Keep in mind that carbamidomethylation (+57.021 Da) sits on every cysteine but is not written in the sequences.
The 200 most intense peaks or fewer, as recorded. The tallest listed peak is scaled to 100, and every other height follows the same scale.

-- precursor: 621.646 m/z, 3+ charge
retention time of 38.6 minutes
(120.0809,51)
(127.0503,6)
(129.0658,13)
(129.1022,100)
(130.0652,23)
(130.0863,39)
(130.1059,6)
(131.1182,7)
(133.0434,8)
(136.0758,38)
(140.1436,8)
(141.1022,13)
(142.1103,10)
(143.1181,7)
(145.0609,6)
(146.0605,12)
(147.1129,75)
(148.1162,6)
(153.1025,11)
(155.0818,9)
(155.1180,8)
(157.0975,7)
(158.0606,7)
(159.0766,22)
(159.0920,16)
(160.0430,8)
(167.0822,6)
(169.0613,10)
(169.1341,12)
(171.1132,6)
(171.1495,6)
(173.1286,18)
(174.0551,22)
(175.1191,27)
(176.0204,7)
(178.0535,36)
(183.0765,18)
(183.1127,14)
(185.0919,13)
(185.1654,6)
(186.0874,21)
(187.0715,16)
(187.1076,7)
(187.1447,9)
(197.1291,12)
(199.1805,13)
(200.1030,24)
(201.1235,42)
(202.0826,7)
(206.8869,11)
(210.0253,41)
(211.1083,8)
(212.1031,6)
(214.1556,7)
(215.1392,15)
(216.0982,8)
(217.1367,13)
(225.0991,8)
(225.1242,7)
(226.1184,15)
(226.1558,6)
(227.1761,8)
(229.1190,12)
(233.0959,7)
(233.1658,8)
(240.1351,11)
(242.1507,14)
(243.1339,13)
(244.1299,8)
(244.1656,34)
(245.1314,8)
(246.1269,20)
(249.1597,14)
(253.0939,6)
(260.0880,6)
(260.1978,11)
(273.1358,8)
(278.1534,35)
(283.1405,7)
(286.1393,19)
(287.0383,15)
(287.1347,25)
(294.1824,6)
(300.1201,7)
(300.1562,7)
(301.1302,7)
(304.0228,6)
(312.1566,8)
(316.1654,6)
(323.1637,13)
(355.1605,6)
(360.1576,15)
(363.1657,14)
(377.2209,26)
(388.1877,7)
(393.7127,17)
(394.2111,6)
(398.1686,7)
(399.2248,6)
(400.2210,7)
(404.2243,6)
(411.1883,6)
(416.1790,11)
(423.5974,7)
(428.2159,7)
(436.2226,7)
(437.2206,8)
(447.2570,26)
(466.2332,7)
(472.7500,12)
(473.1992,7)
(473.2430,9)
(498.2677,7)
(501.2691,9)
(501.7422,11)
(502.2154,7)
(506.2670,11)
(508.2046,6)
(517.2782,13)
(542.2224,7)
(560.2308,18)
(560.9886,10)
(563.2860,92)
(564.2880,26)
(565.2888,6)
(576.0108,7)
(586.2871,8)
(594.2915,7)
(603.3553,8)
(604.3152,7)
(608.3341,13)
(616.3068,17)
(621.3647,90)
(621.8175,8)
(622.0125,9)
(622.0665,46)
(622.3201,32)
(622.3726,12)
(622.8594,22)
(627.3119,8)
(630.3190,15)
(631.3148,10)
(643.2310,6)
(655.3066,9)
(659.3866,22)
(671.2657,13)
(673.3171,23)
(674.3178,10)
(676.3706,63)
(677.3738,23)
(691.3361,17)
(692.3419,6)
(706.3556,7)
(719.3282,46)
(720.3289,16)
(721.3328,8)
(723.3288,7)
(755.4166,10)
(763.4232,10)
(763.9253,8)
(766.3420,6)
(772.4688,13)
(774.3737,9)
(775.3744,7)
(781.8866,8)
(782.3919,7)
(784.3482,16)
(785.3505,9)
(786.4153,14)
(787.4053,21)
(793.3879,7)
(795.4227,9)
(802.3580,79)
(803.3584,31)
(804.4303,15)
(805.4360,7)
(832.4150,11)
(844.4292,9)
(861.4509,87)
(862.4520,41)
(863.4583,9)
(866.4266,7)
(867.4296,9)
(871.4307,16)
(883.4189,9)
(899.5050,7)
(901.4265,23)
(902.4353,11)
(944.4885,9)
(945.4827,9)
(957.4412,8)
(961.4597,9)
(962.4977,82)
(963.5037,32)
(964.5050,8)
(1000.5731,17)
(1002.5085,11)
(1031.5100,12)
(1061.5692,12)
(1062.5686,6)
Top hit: GDKDGSLEVTGQLGEVMK (0.99)
Modified residues: none; Elemental formula: C77H131N21O30S; Theoretical neutral mass: 1861.9091 Da; Explained intensity: 42%; Bond coverage: 15 of 17; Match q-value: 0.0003; From protein: Lon protease homolog, mitochondrial (LONP1, P36776); Observed mass: 1861.916 Da; Order not shown by the fragments: G1-K3
Ions assigned: y1-H2O 129.1022; y1-NH3 130.0863; y1-H2O iso1 130.1059; a2 145.0609; y1 147.1129; y1 iso1 148.1162; int. DGS 260.0880; y2 278.1534; b3-H2O 283.1405; int. GEV 286.1393; int. TGQ 287.1347; int. LGE 300.1562; int. EVM 360.1576; y3 377.2209; y7-H2O^2 393.7127; y7-H2O^2 iso1 394.2111; b4-H2O 398.1686; int. LGEV 399.2248; int. TGQL 400.2210; b4 416.1790; int. QLGE 428.2159; y9-H2O^2 472.7500; b5 473.1992; y9-NH3^2 473.2430; b10^2 501.7422; y4 506.2670; b6-H2O 542.2224; b6 560.2308; y5 563.2860; y5 iso1 564.2880; y5 iso2 565.2888; b7-H2O 655.3066; b7 673.3171; b7 iso1 674.3178; y6 676.3706; y6 iso1 677.3738; y15^2 781.8866; y15^2 iso1 782.3919; b8-H2O 784.3482; b8-H2O iso1 785.3505; y7-H2O 786.4153; y7-NH3 787.4053; b16^2 793.3879; b8 802.3580; b8 iso1 803.3584; y7 804.4303; y7 iso1 805.4360; y8-NH3 844.4292; y8 861.4509; y8 iso1 862.4520; y8 iso2 863.4583; b9-H2O 883.4189; b9 901.4265; b9 iso1 902.4353; y9-H2O 944.4885; y9 962.4977; y9 iso1 963.5037; y9 iso2 964.5050; y10 1061.5692; y10 iso1 1062.5686

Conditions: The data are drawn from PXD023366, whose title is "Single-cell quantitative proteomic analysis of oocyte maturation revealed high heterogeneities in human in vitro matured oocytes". The specimen is from Homo sapiens. Single-cell label-free proteomics compared human oocytes at the germinal vesicle (immature) stage with metaphase II oocytes matured in vitro or in vivo, to describe protein changes during maturation and heterogeneity of in vitro matured oocytes. Several oocytes were often taken from the same donor. Recorded for this sample: material: oocyte (single cell); time: germinal vesicle stage; treatment: none (immature). Enzyme: trypsin. Instrument used: Q Exactive HF. Fragmentation used: HCD.